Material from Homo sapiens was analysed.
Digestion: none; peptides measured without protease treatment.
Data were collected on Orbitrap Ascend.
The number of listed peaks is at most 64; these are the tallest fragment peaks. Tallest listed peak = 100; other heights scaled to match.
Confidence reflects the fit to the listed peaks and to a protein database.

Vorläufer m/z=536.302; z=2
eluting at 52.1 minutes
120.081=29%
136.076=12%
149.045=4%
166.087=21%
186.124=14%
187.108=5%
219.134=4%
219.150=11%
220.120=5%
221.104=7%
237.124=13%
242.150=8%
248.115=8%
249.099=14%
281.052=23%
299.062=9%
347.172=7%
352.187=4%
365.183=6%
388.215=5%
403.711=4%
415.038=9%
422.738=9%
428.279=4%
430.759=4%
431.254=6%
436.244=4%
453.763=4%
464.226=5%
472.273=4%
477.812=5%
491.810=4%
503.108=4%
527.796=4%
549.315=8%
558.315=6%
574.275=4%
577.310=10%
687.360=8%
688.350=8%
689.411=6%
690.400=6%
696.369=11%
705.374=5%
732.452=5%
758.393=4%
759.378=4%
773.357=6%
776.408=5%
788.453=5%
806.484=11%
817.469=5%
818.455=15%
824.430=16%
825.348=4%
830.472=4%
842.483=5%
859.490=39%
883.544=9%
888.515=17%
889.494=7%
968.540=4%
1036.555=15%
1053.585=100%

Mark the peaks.
y1 +F at 166.087, y2 +A at 237.124, y3 +Q at 365.183, y7 at 806.484, y8(2+) +H at 472.273, b8(2+) at 453.763, y3-H2O at 347.172, b2-H2O at 248.115, b2-NH3 at 249.099, b4-NH3 at 464.226, b5-NH3 at 577.310, b6-H2O at 689.411, b6-NH3 at 690.400, b7-H2O at 817.469, b7-NH3 at 818.455, b8-H2O at 888.515, b8-NH3 at 889.494, Imm-F at 120.081

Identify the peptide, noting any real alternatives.
QHSKIIQAF 99%

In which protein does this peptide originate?
Protein ELYS (AHCTF1, Q8WYP5), residues 842 to 850.

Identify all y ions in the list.
y1, y2, y3, y7 and y8.

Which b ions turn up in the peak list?
b8.